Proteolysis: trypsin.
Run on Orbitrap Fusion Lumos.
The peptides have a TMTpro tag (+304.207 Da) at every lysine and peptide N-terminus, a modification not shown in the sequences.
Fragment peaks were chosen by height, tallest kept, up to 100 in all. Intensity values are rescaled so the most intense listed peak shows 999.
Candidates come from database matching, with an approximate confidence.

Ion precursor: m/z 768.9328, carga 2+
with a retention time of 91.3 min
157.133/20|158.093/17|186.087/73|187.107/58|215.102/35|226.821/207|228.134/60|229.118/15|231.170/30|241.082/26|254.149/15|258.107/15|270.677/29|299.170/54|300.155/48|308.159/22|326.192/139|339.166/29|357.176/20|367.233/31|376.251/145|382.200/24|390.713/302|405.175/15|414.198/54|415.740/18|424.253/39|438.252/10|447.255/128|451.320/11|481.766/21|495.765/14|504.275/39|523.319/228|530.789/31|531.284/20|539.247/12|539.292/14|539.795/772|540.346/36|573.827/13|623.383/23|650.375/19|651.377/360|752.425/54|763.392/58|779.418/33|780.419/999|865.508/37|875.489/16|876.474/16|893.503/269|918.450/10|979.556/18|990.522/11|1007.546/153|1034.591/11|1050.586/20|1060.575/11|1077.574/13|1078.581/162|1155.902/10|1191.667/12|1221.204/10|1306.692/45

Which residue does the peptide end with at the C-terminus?
Residue: leucine or isoleucine (L/I).

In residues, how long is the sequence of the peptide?
It has 11 residues.

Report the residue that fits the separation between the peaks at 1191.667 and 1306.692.
gap=115.025; residue=aspartate (D); residue mass=115.027

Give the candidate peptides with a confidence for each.
1. AFQELNAIDVL | 99%

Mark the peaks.
158.093,int(NA-CO)
186.087,int(NA)
187.107,int(DV-CO)
215.102,int(DV)
228.134,int(LN)
229.118,int(ID)
231.170,y2
258.107,int(QE)
299.170,int(LNA)
300.155,int(AID)
339.166,int(ELN-H2O)
357.176,int(ELN)
376.251,b1
405.175,int(FQE)
414.198,int(NAID)
523.319,b2
623.383,a3
651.377,b3
752.425,a4
763.392,b4-NH3
780.419,b4
865.508,a5
875.489,b5-H2O
876.474,b5-NH3
893.503,b5
979.556,a6
990.522,b6-NH3
1007.546,b6
1050.586,a7
1060.575,b7-H2O
1078.581,b7
1191.667,b8
1306.692,b9

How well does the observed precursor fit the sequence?
Calculation gives m/z 768.9333, hence an error of -0.6 ppm.

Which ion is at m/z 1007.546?
m/z 1007.546 is b6: the first 6 residues (AFQELN), charge 1+.